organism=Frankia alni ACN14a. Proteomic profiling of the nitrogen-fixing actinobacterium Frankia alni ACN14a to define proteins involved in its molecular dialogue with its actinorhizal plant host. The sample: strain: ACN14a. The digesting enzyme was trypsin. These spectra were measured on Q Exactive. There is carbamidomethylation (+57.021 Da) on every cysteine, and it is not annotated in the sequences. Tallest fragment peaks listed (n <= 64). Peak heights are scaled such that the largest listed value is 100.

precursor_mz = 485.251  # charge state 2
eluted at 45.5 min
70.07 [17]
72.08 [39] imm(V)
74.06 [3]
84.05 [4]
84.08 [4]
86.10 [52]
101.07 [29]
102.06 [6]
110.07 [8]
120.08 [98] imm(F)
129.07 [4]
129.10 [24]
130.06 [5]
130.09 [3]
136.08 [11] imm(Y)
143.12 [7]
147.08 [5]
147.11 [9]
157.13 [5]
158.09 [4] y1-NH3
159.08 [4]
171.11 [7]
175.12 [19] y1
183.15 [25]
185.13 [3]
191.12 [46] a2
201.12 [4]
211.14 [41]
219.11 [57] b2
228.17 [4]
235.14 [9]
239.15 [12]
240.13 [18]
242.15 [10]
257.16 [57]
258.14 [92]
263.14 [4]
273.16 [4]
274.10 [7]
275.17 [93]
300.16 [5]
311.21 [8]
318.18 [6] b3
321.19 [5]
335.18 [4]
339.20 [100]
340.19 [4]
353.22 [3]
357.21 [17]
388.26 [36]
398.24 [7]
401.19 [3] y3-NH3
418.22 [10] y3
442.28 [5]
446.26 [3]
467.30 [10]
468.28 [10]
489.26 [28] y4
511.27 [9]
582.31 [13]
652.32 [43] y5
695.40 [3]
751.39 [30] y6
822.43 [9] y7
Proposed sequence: FAVYAGWR (confidence 99%)
Modified residues: none | Cleavages seen: 6 of 7 | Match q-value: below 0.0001 | Order not shown by the fragments: G6-W7